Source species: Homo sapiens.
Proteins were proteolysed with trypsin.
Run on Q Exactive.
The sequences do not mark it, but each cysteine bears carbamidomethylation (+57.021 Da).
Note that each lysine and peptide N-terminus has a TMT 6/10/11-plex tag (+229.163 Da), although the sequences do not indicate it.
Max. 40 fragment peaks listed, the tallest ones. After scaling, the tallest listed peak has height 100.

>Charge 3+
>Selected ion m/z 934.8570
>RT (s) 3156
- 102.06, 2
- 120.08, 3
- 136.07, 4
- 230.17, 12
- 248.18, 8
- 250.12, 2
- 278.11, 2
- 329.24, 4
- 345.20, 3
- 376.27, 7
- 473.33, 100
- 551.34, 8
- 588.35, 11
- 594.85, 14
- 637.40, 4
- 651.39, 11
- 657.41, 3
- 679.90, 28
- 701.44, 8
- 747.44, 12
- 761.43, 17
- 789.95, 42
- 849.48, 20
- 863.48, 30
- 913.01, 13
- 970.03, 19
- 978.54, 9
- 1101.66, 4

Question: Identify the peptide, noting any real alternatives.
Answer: DKITGQSLGYGFVNYIDPK 0.99

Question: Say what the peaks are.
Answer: {"immonium F": 120.08, "intact tag": 230.17, "internal NY-CO": 250.12, "internal NY": 278.11, "b1": 345.20, "y1": 376.27, "y2": 473.33, "b6++": 551.34, "y3": 588.35, "b7++": 594.85, "b8++": 651.39, "b9++": 679.90, "y4": 701.44, "b10++": 761.43, "b11++": 789.95, "b12++": 863.48, "b13++": 913.01, "b14++": 970.03, "y6": 978.54, "b6": 1101.66}

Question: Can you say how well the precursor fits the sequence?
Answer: The mass error is -2.9 ppm, as the calculated m/z is 934.8597.

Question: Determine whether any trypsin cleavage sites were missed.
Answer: missed=1; after K2.

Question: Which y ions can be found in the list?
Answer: y1, y2, y3, y4 and y6.

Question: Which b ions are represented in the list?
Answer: b1, b6, b7, b8, b9, b10, b11, b12, b13 and b14.